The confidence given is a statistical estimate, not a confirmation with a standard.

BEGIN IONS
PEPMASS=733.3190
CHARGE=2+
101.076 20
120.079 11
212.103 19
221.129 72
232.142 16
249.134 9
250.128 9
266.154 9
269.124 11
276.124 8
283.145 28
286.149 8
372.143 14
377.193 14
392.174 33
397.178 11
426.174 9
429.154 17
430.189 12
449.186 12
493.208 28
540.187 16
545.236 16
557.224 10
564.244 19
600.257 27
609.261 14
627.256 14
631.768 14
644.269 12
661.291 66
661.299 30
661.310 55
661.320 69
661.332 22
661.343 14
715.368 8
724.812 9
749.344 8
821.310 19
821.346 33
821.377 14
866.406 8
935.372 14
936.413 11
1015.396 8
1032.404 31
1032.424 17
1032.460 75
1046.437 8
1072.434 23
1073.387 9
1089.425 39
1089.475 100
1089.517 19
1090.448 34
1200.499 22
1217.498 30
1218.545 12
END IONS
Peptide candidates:
* TFQGPNC[Carbamidomethyl]PATC[Carbamidomethyl]GR: confident
Modified residues: carbamidomethylation on C7 and carbamidomethylation on C11; Molecular formula: C59H92N20O20S2; Theoretical neutral mass: 1464.6238 Da; Intensity explained: 41%
Fragment assignments:
ion	m/z
F immonium	120.079
a2	221.129
y2	232.142
int. GPN	269.124
y3	392.174
int. GPNC[Carbamidomethyl]	429.154
y10^2	545.236
y11-H2O^2	600.257
y11^2	609.261
y6-NH3	644.269
y6	661.310
precursor-NH3^2	724.812
y7	821.346
y8	935.372
y9-NH3	1015.396
y9	1032.424
y10-NH3	1072.434
y10	1089.475
y11-NH3	1200.499
y11	1217.498

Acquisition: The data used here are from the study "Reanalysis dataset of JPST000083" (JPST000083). Sample organism: Homo sapiens. Sample details: strain: 414C2 induced pluripotent stem cell line; material: cells. Digestion was done with trypsin. Note that the instrument was TripleTOF 5600.